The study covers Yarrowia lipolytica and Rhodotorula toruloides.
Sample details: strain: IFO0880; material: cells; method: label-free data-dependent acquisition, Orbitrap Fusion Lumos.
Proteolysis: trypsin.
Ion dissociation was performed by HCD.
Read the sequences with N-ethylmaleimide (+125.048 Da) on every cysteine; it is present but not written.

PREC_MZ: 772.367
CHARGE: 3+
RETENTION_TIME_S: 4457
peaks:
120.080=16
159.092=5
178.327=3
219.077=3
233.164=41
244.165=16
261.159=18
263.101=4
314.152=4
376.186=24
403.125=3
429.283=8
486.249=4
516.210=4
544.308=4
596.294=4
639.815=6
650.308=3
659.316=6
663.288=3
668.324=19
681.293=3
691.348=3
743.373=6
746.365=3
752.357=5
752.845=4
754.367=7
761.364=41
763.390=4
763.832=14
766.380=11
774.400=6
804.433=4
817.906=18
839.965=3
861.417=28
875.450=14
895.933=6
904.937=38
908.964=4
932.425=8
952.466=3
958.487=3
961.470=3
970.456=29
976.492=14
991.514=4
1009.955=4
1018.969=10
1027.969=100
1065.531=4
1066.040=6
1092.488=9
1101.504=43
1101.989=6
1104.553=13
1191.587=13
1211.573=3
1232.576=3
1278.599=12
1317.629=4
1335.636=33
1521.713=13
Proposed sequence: IFDMSSLWGSSGATTTEDGKPK
Match probability: 99%
Chemical formula: C100H155N25O36S
Protein: BY PROTMAP: gi|472581542|gb|EMS19276.1| DDHD domain containing protein [Rhodosporidium toruloides NP11] gi|647397005|emb|CDR39772.1| RHTO0S04e09120g1_1 [Rhodosporidium toruloides] (FGENESH: predicted gene_1.368, A0A0K3C754)
Protein's organism: Rhodotorula toruloides
Measured neutral mass: 2314.079 Da
Residues whose order the peaks leave open: G12-A13, T16-E17, G19-K20, P21-K22
Fragment ions: 120.080 = imm. F; 159.092 = imm. W; 233.164 = a2; 244.165 = y2; 261.159 = b2; 263.101 = internal FD; 376.186 = b3; 429.283 = y4; 544.308 = y5; 596.294 = y12(2+); 639.815 = y13(2+); 659.316 = y14-H2O(2+); 663.288 = b6-H2O; 668.324 = y14(2+); 681.293 = b6; 752.357 = y15-H2O(2+); 752.845 = y15-NH3(2+); 761.364 = y15(2+); 774.400 = y7; 817.906 = y16(2+); 861.417 = y17(2+); 875.450 = y8; 895.933 = y18-H2O(2+); 904.937 = y18(2+); 958.487 = y9-H2O; 970.456 = y19(2+); 976.492 = y9; 1018.969 = y20-H2O(2+); 1027.969 = y20(2+); 1092.488 = y21-H2O(2+); 1101.504 = y21(2+); 1104.553 = y11; 1191.587 = y12; 1278.599 = y13; 1317.629 = y14-H2O; 1335.636 = y14; 1521.713 = y15